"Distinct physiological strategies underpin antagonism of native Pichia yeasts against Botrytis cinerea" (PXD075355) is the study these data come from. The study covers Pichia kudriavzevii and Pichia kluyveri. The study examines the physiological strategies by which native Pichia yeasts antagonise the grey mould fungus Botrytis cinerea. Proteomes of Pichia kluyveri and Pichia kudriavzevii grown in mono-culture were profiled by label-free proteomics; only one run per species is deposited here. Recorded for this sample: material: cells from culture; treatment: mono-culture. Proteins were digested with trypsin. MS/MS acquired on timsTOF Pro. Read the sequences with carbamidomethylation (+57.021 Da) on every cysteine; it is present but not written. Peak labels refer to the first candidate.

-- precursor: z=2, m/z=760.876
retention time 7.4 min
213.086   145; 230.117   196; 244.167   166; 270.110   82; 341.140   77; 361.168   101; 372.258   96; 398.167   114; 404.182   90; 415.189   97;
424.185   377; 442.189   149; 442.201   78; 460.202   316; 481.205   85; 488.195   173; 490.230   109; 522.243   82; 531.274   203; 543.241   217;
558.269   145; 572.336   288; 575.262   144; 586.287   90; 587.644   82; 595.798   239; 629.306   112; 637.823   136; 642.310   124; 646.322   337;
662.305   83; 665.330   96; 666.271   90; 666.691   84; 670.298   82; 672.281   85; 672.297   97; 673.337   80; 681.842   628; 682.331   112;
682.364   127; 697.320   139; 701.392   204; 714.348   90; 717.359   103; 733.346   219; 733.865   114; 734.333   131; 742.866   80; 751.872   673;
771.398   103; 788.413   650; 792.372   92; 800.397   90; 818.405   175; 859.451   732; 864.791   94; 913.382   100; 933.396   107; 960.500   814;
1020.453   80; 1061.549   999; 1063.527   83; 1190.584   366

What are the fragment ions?
244.167 [y(2) +PK]; 372.258 [y(3) +K]; 572.336 [y(5) +AE]; 701.392 [y(6) +E]; 788.413 [y(7) +S]; 859.451 [y(8) +A]; 960.500 [y(9) +T]; 1061.549 [y(10) +T]; 531.274 [y(10)^2]; 1190.584 [y(11) +E]; 595.798 [y(11)^2]; 646.322 [y(12)^2 +T]; 681.842 [y(13)^2 +A]; 717.359 [y(14)^2 +A]; 230.117 [b(3) +SAA]; 460.202 [b(5) +TE]; 662.305 [b(7) +TT]; 733.346 [b(8) +A]; 1020.453 [b(11) +SEA]; 771.398 [y(7)-NH3]; 673.337 [y(13)-NH3^2]; 442.189 [b(5)-H2O]; 543.241 [b(6)-H2O]; 751.872 [precursor-H2O^2]

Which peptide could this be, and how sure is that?
SAATETTASEAEKPK [confident]

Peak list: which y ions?
y2, y3, y5, y6, y7, y8, y9, y10, y11, y12, y13 and y14.

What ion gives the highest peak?
m/z 1061.549 is assigned as y(10), that is, the last 10 residues (TTASEAEKPK), charge 1+.

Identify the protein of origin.
Mdg1 protein (DAPK24_052470, A0AAV5RDG2, Pichia kluyveri), residues 193 to 207.

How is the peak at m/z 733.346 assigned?
The annotation at m/z 733.346 is b(8), which stands for the first 8 residues (SAATETTA), charge 1+.